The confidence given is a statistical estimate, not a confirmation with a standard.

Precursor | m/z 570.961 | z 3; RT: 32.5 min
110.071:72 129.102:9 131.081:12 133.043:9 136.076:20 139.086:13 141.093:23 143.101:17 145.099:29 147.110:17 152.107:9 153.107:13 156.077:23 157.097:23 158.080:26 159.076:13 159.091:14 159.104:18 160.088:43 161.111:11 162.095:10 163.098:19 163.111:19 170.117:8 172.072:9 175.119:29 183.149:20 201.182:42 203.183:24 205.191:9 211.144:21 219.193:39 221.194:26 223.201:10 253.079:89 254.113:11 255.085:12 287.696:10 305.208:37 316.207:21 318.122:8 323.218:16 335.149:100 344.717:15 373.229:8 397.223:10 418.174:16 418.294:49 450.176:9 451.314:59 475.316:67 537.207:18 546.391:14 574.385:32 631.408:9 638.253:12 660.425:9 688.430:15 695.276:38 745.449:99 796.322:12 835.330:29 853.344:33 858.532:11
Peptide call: [iTRAQ8plex]-LGVGGGLGTGTSDC[Carbamidomethyl]R, 0.99
Modified residues: an iTRAQ 8-plex tag on the N-terminus and carbamidomethylation on C14; Elemental formula: C62[13C]7H119N22[15N]O25S; Intensity explained: 39%; Bonds covered: 14 of 14; Neutral mass: 1709.861 Da
Identified fragments: immonium C(cam) 133.043 | int GGG 172.072 | y1 175.119 | y2-NH3 318.122 | y2 335.149 | y8-H2O(2+) 418.174 | b1 418.294 | y3 450.176 | b2 475.316 | y4 537.207 | a3 546.391 | b3 574.385 | b4 631.408 | y5 638.253 | b5 688.430 | y6 695.276 | b6 745.449 | y7 796.322 | y8-H2O 835.330 | y8 853.344 | b7 858.532

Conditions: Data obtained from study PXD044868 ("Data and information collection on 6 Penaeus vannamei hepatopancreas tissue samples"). The sample originates from Penaeus vannamei. The digest was prepared with trypsin. Acquisition was done on Q Exactive HF.